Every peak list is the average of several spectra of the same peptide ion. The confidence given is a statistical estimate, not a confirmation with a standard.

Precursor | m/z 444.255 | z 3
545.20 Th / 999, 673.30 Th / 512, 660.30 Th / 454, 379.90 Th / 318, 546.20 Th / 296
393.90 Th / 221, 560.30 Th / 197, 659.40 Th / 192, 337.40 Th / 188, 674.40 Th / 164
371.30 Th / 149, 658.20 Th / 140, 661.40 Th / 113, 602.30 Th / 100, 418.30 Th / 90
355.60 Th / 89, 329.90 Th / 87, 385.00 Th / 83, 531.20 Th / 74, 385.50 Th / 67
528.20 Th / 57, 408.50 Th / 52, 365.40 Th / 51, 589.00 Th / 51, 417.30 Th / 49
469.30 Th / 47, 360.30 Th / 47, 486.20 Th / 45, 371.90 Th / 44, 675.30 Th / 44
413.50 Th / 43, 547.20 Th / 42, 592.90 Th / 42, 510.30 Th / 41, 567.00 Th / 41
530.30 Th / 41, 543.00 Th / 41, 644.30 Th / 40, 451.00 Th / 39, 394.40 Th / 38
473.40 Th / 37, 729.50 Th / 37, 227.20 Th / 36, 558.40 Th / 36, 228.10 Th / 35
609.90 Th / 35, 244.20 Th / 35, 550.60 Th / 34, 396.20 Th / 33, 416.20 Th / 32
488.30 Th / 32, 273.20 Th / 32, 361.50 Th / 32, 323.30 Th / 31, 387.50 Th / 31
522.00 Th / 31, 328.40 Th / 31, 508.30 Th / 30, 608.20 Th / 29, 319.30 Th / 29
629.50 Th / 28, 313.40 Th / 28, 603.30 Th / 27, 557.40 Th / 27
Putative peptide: KM[+15.9949]VINALNANVK
Reliability: almost certain
Cleavages seen: 5 of 11 | Order not shown by the fragments: K1-I4, N8-A9, N10-K12
Annotation: 329.90 (y6++), 337.40 (b6++), 360.30 (y3+), 385.00 (b7-H2O++ or b7-NH3++), 393.90 (b7++), 488.30 (b4+), 545.20 (y5+), 546.20 (y5+ isotope), 602.30 (b5+), 603.30 (b5+ isotope), 658.20 (y6+), 673.30 (b6+), 674.40 (b6+ isotope), 729.50 (y7+)

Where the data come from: The sample was sourced from Escherichia coli. Fragmentation by CID. Fragments were measured at unit resolution, so match them within 0.5 m/z.